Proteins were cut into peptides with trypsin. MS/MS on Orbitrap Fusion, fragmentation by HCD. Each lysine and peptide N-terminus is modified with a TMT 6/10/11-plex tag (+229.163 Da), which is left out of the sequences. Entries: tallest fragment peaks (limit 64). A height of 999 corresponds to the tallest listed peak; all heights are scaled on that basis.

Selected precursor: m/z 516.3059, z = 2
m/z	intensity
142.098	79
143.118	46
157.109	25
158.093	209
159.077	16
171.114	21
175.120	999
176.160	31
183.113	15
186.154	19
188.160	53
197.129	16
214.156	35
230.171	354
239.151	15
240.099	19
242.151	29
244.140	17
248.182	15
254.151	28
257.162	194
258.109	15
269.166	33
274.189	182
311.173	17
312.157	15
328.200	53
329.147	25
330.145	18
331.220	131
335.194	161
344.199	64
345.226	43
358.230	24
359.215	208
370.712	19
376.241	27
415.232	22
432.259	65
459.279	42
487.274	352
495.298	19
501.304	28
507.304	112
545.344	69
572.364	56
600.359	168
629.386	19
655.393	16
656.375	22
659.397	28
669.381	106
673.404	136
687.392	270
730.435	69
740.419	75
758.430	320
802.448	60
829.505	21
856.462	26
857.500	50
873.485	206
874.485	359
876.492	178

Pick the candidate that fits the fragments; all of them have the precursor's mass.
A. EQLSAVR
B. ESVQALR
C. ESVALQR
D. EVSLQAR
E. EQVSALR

A, EQLSAVR.

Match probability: 0.98
Interpreted peaks: 175.120 [y1], 274.189 [y2], 345.226 [y3], 432.259 [y4], 545.344 [y5], 673.404 [y6], 359.215 [b1], 487.274 [b2], 600.359 [b3], 687.392 [b4], 758.430 [b5], 857.500 [b6], 157.109 [y1-H2O], 158.093 [y1-NH3], 257.162 [y2-NH3], 328.200 [y3-NH3], 415.232 [y4-NH3], 655.393 [y6-H2O], 656.375 [y6-NH3], 669.381 [b4-H2O], 740.419 [b5-H2O], 331.220 [a1], 459.279 [a2], 572.364 [a3], 659.397 [a4], 730.435 [a5], 829.505 [a6], 507.304 [p-H2O^2], 143.118 [int. AV-CO], 159.077 [int. SA], 171.114 [int. AV], 214.156 [int. QL-CO], 242.151 [int. QL], 230.171 [whole tag]